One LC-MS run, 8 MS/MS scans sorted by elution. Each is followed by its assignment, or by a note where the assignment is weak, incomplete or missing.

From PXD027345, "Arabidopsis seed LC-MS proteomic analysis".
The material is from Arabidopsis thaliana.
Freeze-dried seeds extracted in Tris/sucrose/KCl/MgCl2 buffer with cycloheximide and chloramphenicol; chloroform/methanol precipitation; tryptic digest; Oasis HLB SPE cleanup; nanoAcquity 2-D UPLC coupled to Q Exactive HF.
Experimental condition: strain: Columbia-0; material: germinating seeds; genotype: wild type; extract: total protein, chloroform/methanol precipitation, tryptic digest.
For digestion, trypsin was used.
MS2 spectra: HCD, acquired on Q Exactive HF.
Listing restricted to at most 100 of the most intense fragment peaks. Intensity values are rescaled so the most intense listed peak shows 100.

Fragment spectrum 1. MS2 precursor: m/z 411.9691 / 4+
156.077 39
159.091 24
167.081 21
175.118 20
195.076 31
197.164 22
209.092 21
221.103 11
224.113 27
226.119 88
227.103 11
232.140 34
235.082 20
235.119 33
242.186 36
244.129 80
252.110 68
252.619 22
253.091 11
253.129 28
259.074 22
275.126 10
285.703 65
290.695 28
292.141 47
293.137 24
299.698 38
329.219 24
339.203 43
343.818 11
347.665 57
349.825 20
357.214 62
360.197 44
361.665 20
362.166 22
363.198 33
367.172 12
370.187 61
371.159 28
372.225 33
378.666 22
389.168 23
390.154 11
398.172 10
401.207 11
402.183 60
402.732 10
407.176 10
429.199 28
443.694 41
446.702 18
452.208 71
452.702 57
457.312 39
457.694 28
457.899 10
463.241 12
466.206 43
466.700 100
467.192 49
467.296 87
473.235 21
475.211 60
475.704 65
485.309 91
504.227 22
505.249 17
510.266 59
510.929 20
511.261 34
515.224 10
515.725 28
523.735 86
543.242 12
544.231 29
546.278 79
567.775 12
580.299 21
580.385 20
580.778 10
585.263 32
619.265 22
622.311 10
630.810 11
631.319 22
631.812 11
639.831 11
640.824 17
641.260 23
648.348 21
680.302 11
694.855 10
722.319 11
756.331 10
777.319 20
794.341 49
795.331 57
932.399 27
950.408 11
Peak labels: y2-H2O at 235.12 | b2 at 242.19 | y4++ at 252.62 | y2 at 253.13 | b5-H2O++ at 290.70 | int PGH at 292.14 | b5++ at 299.70 | a3 at 329.22 | b3-H2O at 339.20 | y9+++ at 349.83 | b3 at 357.21 | y3 at 367.17 | int KDK at 372.23 | y6++ at 378.67 | int HNH at 389.17 | int HHN[Deamidated] at 390.15 | int PGHH at 429.20 | a4 at 457.31 | y8-NH3++ at 467.19 | b4-H2O at 467.30 | y8++ at 475.70 | b4 at 485.31 | y4 at 504.23 | y13+++ at 511.26 | y9-NH3++ at 515.73 | int PGHHN[Deamidated] at 544.23 | b5-H2O at 580.39 | y10++ at 580.78 | y5 at 619.27 | b11-NH3++ at 631.32 | b11++ at 639.83 | y6 at 756.33 | y8 at 950.41
Possible identities:
  IKDKLPGHHN[Deamidated]HNHP (uncertain)
  IKDKLPGHHNHNHP with an M+1 precursor (uncertain)

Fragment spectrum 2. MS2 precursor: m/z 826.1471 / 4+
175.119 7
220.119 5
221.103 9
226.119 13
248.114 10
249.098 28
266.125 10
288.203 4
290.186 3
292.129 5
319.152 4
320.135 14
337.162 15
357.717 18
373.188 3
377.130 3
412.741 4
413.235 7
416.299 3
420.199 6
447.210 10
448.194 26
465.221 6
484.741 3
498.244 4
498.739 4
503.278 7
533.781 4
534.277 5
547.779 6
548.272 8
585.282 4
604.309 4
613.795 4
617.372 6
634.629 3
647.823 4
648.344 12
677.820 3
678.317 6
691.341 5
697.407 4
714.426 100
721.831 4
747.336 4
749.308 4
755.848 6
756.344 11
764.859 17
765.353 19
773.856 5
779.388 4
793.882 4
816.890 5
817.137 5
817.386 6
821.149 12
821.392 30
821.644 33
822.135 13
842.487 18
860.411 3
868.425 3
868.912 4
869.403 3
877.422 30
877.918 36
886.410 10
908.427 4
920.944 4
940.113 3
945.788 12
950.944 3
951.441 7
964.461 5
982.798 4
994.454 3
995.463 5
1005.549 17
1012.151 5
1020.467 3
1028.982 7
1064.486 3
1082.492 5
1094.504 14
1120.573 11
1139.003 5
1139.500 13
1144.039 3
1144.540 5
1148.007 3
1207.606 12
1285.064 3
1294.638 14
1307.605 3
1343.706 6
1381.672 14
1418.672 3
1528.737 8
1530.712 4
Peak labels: y1 at 175.12 | int QP at 226.12 | b2-H2O at 248.11 | b2-NH3 at 249.10 | b2 at 266.13 | y2 at 288.20 | int YQ at 292.13 | b3-H2O at 319.15 | b3-NH3 at 320.14 | b3 at 337.16 | y6++ at 357.72 | int PQF at 373.19 | int SSSD at 377.13 | y7-H2O++ at 412.74 | y7-NH3++ at 413.24 | y3 at 416.30 | b4-H2O at 447.21 | b4-NH3 at 448.19 | b4 at 465.22 | b9-H2O++ at 498.24 | b9-NH3++ at 498.74 | y8++ at 503.28 | b10-H2O++ at 547.78 | b10-NH3++ at 548.27 | y15+++ at 585.28 | y10++ at 604.31 | b11-NH3++ at 613.80 | y5 at 617.37 | y11++ at 647.82 | int PGKEHV at 648.34 | b12-H2O++ at 677.82 | b12-NH3++ at 678.32 | y12++ at 691.34 | y6 at 714.43 | b13-NH3++ at 721.83 | b14++ at 773.86 | p-H2O++++ at 821.15 | p-NH3++++ at 821.39 | p-NH3++++ isotope at 821.64 | y7 at 842.49 | y15-H2O++ at 868.43 | y15-NH3++ at 868.91 | y15++ at 877.42 | y15++ isotope at 877.92 | b16++ at 886.41 | y16++ at 920.94 | y25+++ at 945.79 | b17-H2O++ at 950.94 | b17-NH3++ at 951.44 | y17++ at 964.46 | b18-H2O++ at 994.45 | y8 at 1005.55 | y27+++ at 1012.15 | y18-NH3++ at 1020.47 | y18++ at 1028.98 | y19++ at 1094.50 | y9 at 1120.57 | b21-H2O++ at 1139.00 | b21-NH3++ at 1139.50 | y20++ at 1144.04 | y20++ isotope at 1144.54 | b21++ at 1148.01 | y10 at 1207.61 | b23-NH3++ at 1285.06 | y11 at 1294.64 | y12 at 1381.67 | y13 at 1528.74
Possible identities:
  QHAQPGKEHVMESSPQFSSSDYQPSNKLR with an M+2 precursor (secure)
Chemical formula: C140H215N43O48S

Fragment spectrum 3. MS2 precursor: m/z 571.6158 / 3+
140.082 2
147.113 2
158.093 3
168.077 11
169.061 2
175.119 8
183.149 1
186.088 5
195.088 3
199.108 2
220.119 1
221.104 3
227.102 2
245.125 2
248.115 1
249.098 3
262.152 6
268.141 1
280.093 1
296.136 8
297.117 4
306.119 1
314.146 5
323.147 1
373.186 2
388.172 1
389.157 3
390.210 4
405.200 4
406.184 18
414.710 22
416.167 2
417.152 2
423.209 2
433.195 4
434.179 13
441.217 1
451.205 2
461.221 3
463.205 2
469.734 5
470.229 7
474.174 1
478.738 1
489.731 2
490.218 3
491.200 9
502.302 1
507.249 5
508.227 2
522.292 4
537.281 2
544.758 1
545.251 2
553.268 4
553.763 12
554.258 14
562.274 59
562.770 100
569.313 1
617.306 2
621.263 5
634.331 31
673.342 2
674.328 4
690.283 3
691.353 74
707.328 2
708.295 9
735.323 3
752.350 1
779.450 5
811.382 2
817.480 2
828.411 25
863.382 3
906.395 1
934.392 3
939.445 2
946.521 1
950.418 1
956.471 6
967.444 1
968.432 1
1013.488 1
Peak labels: y1 at 147.11 | y3-H2O at 423.21 | y3 at 441.22 | y4 at 569.31 | b4 at 621.26 | b5-H2O at 690.28 | b5 at 708.30 | y6 at 779.45 | a7 at 906.40 | b7 at 934.39
Possible identities:
  [Carbamidomethyl]-RYEDSPEPIKYMK (outside chance)
  RYED[Carbamidomethyl]SPEPIKYMK (outside chance)
  RYE[Carbamidomethyl]DSPEPIKYMK (outside chance)

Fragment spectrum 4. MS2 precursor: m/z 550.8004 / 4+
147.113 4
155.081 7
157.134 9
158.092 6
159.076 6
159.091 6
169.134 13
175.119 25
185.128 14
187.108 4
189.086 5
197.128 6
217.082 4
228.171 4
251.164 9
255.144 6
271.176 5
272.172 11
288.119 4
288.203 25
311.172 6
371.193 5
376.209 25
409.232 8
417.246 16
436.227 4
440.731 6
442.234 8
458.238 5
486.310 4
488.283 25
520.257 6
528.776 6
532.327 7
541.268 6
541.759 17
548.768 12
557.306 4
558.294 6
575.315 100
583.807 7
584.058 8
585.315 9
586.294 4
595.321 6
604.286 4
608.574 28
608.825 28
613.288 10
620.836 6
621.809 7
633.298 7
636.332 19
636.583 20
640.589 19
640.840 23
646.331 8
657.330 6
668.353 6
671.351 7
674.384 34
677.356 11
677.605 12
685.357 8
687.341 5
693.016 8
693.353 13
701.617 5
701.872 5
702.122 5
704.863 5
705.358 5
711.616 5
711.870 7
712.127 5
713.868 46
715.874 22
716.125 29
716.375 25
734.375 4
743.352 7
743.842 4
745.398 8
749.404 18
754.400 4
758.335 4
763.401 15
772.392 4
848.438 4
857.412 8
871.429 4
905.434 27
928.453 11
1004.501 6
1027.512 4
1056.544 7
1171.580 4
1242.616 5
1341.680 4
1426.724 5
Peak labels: a2 at 157.13 | y1-NH3 at 158.09 | y1 at 175.12 | b2 at 185.13 | a3 at 228.17 | y2-NH3 at 271.18 | int SAE at 288.12 | y2 at 288.20 | b4 at 371.19 | y3 at 417.25 | y4 at 488.28 | y5-H2O at 557.31 | y5-NH3 at 558.29 | y5 at 575.32 | b11++ at 585.32 | b12++ at 620.84 | y6 at 674.38 | b13++ at 685.36 | b14-H2O++ at 704.86 | b14-NH3++ at 705.36 | b14++ at 713.87 | b15-H2O++ at 754.40 | b15++ at 763.40 | b14 at 1426.72
Possible identities:
  LAADKAVTRQDAEGVVSAELR with an M+1 precursor (secure)
Chemical formula: C92H159N29O33

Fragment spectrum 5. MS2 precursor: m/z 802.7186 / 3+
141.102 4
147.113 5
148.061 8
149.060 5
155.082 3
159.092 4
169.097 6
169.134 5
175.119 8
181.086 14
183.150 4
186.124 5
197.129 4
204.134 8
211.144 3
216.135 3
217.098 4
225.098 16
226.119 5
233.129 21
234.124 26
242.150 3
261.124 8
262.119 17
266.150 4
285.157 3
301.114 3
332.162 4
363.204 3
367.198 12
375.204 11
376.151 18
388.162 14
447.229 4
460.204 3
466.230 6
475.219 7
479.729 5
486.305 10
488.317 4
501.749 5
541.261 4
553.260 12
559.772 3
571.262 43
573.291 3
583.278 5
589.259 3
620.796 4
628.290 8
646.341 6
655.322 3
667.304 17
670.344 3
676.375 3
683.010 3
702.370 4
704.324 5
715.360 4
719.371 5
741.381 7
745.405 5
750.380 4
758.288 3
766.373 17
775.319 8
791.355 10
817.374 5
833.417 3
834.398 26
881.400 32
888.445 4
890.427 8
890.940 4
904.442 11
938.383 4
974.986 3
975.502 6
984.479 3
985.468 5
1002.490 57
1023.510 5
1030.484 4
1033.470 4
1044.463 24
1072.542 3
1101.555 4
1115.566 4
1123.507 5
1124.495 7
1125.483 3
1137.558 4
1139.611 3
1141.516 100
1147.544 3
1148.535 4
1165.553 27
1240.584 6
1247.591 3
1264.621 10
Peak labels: int PA-CO at 141.10 | y1 at 147.11 | int PA at 169.10 | int VP-CO at 169.13 | y2-H2O at 186.12 | int VP at 197.13 | y2 at 204.13 | int SK at 216.14 | int PY-CO at 233.13 | a2 at 234.12 | int PY at 261.12 | b2 at 262.12 | int NGE at 301.11 | int PAY at 332.16 | y3 at 367.20 | b3 at 375.20 | int PYD at 376.15 | int SKED at 460.20 | b8++ at 466.23 | int VPYD at 475.22 | b9++ at 501.75 | y5 at 553.26 | y10++ at 571.26 | b10++ at 583.28 | int PYDVN at 589.26 | y11++ at 620.80 | y6 at 667.30 | b6 at 719.37 | y7 at 766.37 | b7-NH3 at 817.37 | b7 at 834.40 | y8 at 881.40 | b9-H2O at 984.48 | b9-NH3 at 985.47 | b9 at 1002.49 | y9 at 1044.46 | y10-H2O at 1123.51 | y10-NH3 at 1124.50 | a10 at 1137.56 | y10 at 1141.52 | b10-H2O at 1147.54 | b10-NH3 at 1148.54 | b10 at 1165.55 | y11 at 1240.58 | b11-NH3 at 1247.59 | b11 at 1264.62
Possible identities:
  NFLSKEDPAYVPYDVNGEYGK with an M+1 precursor (secure)
Chemical formula: C110H157N25O36

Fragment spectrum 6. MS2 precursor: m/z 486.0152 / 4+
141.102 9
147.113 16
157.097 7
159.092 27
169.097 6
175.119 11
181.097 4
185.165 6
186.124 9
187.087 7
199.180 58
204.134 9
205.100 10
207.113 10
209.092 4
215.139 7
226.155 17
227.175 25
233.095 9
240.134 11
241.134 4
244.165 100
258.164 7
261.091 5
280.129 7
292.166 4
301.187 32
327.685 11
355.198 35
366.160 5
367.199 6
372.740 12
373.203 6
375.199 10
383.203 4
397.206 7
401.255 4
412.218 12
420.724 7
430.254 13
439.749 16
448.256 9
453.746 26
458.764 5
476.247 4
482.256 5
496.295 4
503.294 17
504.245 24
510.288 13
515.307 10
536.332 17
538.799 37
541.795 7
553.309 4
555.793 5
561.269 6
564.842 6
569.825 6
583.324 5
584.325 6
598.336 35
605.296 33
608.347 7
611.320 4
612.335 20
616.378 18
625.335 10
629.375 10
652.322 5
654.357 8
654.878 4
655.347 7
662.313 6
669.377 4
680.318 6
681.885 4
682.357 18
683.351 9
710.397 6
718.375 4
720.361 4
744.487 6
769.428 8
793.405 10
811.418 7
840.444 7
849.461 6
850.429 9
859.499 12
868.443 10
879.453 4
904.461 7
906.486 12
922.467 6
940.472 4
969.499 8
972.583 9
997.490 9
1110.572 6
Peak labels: y1 at 147.11 | a2 at 199.18 | y2-H2O at 226.16 | b2 at 227.18 | y2 at 244.17 | y3-H2O at 355.20 | int PMH at 366.16 | y3 at 373.20 | int EK[Carbamidomethyl]P at 412.22 | b7++ at 453.75 | y4 at 504.25 | b8++ at 510.29 | b9++ at 538.80 | y5 at 605.30 | b10++ at 612.34 | b12-H2O++ at 710.40 | y6 at 718.38 | b6 at 769.43 | b14-H2O++ at 840.44 | y8-H2O at 904.46 | b7 at 906.49 | y8 at 922.47
Possible identities:
  IIEK[Carbamidomethyl]PMHIGFLTMEPK (uncertain)
  IIEKPMH[Carbamidomethyl]IGFLTMEPK (outside chance)
  IIE[Carbamidomethyl]KPMHIGFLTMEPK (outside chance)
  [Carbamidomethyl]-IIEKPMHIGFLTMEPK (outside chance)

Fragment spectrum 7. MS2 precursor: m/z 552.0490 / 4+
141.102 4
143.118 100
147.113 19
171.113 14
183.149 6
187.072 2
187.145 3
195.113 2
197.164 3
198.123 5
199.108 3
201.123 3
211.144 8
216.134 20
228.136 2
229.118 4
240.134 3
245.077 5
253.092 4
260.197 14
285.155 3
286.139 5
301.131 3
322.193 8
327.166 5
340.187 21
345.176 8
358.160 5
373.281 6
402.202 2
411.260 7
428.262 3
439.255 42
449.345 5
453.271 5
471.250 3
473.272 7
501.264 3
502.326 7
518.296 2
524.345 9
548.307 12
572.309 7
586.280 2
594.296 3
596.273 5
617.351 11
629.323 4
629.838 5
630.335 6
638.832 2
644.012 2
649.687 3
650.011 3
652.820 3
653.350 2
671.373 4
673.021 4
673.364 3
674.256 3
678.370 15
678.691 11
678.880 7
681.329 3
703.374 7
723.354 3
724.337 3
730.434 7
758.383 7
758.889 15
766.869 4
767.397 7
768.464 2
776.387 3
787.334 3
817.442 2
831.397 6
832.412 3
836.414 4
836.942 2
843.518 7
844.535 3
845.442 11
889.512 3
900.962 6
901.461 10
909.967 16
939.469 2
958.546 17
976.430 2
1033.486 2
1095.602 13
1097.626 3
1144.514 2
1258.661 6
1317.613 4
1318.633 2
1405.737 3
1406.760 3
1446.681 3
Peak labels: a2 at 143.12 | y1 at 147.11 | b2 at 171.11 | int EG at 187.07 | y3++ at 187.15 | int SK-H2O at 198.12 | int IS at 201.12 | int SK at 216.13 | int VQ at 228.14 | int DL at 229.12 | b3-H2O at 240.13 | int DE at 245.08 | int HD at 253.09 | y2 at 260.20 | int GVQ at 285.16 | int EGV at 286.14 | int YH at 301.13 | int SKE-H2O at 327.17 | int SKE at 345.18 | int IDE at 358.16 | y3 at 373.28 | y4 at 502.33 | y9++ at 548.31 | b6 at 572.31 | y5 at 617.35 | y10++ at 629.84 | y10++ isotope at 630.34 | b7 at 671.37 | y17+++ at 678.69 | b12++ at 681.33 | y11++ at 703.37 | y6 at 730.43 | y12-NH3++ at 758.89 | y12++ at 767.40 | y7 at 843.52 | y14++ at 845.44 | y15-H2O++ at 900.96 | y15-NH3++ at 901.46 | y15++ at 909.97 | y8 at 958.55 | y9 at 1095.60 | y10 at 1258.66 | y11 at 1405.74
Possible identities:
  GISKEGVQFYHDLIDELLK with an M+1 precursor (secure)
Chemical formula: C101H158N24O31

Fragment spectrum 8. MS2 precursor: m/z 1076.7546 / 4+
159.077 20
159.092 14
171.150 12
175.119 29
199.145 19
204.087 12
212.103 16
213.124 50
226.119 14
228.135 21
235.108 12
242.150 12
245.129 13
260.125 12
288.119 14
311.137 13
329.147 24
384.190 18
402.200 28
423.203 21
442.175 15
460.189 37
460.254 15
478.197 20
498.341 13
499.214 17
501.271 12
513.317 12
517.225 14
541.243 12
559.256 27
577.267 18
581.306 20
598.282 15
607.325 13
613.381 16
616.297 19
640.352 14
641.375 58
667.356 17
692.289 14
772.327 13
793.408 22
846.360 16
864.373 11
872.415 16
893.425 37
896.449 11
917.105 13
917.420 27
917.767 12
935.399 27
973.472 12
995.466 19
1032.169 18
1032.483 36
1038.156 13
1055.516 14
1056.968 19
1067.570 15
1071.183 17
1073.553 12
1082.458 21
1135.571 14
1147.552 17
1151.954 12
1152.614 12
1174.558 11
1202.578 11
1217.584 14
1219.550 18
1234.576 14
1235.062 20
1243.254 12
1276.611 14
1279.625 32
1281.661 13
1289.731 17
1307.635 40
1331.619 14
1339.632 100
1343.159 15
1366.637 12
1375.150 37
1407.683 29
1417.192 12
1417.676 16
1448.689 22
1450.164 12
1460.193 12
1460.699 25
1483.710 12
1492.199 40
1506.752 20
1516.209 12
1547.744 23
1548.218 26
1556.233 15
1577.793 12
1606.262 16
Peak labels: b2 at 159.08 | y1 at 175.12 | y3++ at 212.10 | b3 at 260.13 | int DTA at 288.12 | b4-H2O at 329.15 | y3 at 423.20 | b5-H2O at 460.19 | b5 at 478.20 | b6-H2O at 559.26 | b6 at 577.27 | b7 at 692.29 | y6 at 772.33 | b9-H2O at 846.36 | b9 at 864.37 | y21+++ at 893.43 | y22+++ at 917.11 | b10-H2O at 917.42 | b10 at 935.40 | y16++ at 1056.97 | y8 at 1082.46 | b13-H2O at 1174.56 | y19++ at 1234.58 | y21-CH4SO++ at 1307.64 | y21++ at 1339.63 | y22-NH3++ at 1366.64 | y22++ at 1375.15 | y23++ at 1448.69 | b28-H2O++ at 1460.19 | b28-NH3++ at 1460.70 | y24++ at 1492.20 | y25++ at 1556.23
Possible identities:
  TGTSMVDTAASAVQSFAPINQIHQHLC[Carbamidomethyl]AFHFYAYDM[Oxidation]TR with an M+1 precursor (probable)
Chemical formula: C189H280N52O58S3 | Species: Arabidopsis thaliana